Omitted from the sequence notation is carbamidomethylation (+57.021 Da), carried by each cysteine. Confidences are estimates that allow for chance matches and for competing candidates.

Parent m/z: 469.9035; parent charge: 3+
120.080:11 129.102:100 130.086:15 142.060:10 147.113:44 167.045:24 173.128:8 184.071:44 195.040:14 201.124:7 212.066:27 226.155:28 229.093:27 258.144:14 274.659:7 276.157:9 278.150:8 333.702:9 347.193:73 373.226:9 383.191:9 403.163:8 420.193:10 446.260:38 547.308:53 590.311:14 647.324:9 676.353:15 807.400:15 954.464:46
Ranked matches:
1. NNPKFMETVAEK (0.99)
PTMs: none | Bonds covered: 10 of 11 | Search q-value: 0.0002 | Source protein: Clusterin (CLU, P25473) | Position in protein: 422-433
Identified fragments:
129.102	y1-H2O
347.193	y3
547.308	y5
954.464	y8
147.113	y1
446.260	y4
226.155	int. PK
229.093	b2
212.066	b2-NH3
130.086	y1-NH3
676.353	y6
807.400	y7
258.144	y2-H2O
590.311	y10^2+
120.080	imm(F)
276.157	y2
373.226	int. PKF
647.324	y11^2+
173.128	int. TV-CO
201.124	int. TV

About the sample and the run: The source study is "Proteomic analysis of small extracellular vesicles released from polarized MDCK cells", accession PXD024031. The sample analysed here came from Canis lupus familiaris. Serum-free media cleared by stepwise centrifugation and 0.22 µm filtration; sEVs pelleted by ultracentrifugation (P100); TCA precipitation; DTT/iodoacetic acid; trypsin; SCX and C18 tip cleanup; EASY-nLC 1200 with Q Exactive Plus, data-dependent MS/MS. Experimental condition: strain: MDCK; material: small extracellular vesicles (100,000 g pellet) from conditioned medium; medium: culture medium without fetal bovine serum. Proteins were cut into peptides with trypsin.